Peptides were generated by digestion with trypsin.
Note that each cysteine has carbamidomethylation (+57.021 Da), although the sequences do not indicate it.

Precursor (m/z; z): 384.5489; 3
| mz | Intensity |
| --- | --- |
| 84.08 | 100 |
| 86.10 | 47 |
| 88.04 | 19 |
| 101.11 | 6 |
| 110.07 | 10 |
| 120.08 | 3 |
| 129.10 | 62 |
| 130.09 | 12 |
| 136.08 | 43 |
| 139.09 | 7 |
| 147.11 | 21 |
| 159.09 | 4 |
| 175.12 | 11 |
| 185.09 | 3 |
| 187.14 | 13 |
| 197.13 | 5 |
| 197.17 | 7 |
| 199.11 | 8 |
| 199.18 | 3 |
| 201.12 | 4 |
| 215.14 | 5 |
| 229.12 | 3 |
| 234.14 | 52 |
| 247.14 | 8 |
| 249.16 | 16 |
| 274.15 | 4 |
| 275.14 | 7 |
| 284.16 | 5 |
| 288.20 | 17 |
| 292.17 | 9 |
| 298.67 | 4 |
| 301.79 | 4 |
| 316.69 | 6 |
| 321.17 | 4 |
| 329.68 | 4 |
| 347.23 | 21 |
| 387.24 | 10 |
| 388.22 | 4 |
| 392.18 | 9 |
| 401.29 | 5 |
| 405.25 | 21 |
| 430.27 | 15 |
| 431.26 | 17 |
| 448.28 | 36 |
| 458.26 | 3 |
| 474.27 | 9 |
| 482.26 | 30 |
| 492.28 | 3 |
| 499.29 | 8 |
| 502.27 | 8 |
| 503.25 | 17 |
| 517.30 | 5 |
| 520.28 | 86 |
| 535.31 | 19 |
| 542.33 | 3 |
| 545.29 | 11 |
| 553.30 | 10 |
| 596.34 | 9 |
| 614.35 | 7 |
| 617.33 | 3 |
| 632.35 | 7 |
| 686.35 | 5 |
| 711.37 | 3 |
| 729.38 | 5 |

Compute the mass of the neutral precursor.
1150.625 Da, which is the difference m/z − 1.00728 multiplied by 3.

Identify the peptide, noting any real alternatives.
  KYLDPSTLSK	very high, 99%

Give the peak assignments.
84.08 [imm(K-NH3)]; 520.28 [b4]; 129.10 [y1-H2O]; 234.14 [y2]; 86.10 [imm(L/I)]; 136.08 [imm(Y)]; 448.28 [y4]; 405.25 [b3]; 347.23 [y3]; 147.11 [y1]; 535.31 [y5]; 88.04 [imm(D)]; 503.25 [b4-NH3]; 430.27 [y4-H2O]; 187.14 [int TL-CO]; 130.09 [y1-NH3]; 387.24 [b3-H2O]; 392.18 [int YLD]; 292.17 [b2]; 502.27 [b4-H2O]; 614.35 [y6-H2O]; 275.14 [b2-NH3]; 101.11 [a1]; 316.69 [y6^2]; 686.35 [b6-H2O]; 215.14 [int TL]; 729.38 [y7-H2O]; 517.30 [y5-H2O]; 197.13 [int TL-H2O]; 388.22 [b3-NH3]; 201.12 [int LS]; 274.15 [b2-H2O]; 492.28 [a4]; 229.12 [int LD]; 185.09 [int PS]; 617.33 [b5]

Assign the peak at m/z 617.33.
m/z 617.33 represents b5, namely the first 5 residues (KYLDP), charge 1+.

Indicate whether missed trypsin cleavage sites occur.
The sequence shows 1: after K1.

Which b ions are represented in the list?
b2, b3, b4 and b5.